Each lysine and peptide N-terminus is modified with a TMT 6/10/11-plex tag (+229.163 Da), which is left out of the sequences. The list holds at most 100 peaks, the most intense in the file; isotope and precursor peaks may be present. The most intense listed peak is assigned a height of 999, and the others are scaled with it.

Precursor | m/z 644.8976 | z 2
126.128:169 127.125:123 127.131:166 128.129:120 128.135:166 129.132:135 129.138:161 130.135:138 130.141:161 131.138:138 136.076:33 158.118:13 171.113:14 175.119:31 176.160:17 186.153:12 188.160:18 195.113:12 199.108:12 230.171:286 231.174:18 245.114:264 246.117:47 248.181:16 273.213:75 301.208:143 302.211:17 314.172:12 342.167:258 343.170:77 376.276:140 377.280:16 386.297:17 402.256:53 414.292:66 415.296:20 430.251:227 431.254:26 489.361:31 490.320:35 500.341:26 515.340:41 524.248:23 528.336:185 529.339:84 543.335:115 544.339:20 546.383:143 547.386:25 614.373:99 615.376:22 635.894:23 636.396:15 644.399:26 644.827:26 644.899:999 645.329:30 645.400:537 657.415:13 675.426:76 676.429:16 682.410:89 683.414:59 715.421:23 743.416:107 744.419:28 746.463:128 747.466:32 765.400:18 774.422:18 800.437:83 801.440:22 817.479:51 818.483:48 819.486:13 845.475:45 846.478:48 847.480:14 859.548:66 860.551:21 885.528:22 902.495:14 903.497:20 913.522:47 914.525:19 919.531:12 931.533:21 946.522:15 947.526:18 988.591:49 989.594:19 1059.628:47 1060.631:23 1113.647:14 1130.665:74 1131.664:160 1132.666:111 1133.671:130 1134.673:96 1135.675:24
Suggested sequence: AEIAEGLK
Assignment confidence: 0.99
Modifications: only the fixed ones
Elemental formula: C52[13C]8H103N11[15N]2O17
Monoisotopic mass: 1287.7804 Da
Error: +0.2 ppm
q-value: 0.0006
Protein's organism: Drosophila melanogaster
Order not fixed by the main ion series: none
Explained peaks: precursor^2 = 644.899 | precursor^2 isotope = 645.400 | whole tag = 230.171 | b2 = 430.251 | reporter ion = 126.128 | reporter ion = 128.135 | reporter ion = 127.131 | reporter ion = 129.138 | reporter ion = 130.141 | b1 = 301.208 | y3 = 546.383 | y1 = 376.276 | reporter ion = 130.135 | reporter ion = 131.138 | reporter ion = 129.132 | y5 = 746.463 | reporter ion = 127.125 | reporter ion = 128.129 | b3 = 543.335 | b5 = 743.416 | b4 = 614.373 | b6 = 800.437 | y4 = 675.426 | a1 = 273.213 | y6 = 859.548 | a2 = 402.256 | y7 = 988.591 | b7 = 913.522 | a3 = 515.340 | y5 isotope = 747.466 | y2 = 489.361 | b5 isotope = 744.419 | b2 isotope = 431.254 | y3 isotope = 547.386 | precursor-H2O^2 = 635.894 | a5 = 715.421 | a7 = 885.528 | b6 isotope = 801.440 | b4 isotope = 615.376 | y6 isotope = 860.551 | b3 isotope = 544.339 | y7 isotope = 989.594 | b7 isotope = 914.525 | whole tag isotope = 231.174 | b1 isotope = 302.211 | y1 isotope = 377.280 | y4 isotope = 676.429 | precursor-H2O^2 isotope = 636.396 | internal GL = 171.113 | y4-H2O = 657.415 | internal EIA = 314.172

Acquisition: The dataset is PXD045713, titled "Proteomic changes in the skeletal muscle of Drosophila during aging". Source species: Drosophila melanogaster. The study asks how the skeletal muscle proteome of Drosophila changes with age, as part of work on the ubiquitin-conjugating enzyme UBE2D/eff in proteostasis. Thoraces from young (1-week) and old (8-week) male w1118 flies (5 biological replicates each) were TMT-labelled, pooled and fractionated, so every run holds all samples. Conditions of this sample: run type: fraction series; strain: w1118; material: thorax (skeletal muscle), male; mixed conditions: age 1 week and 8 weeks; fraction: 15. The digestion used trypsin. Measured on Orbitrap Fusion (HCD).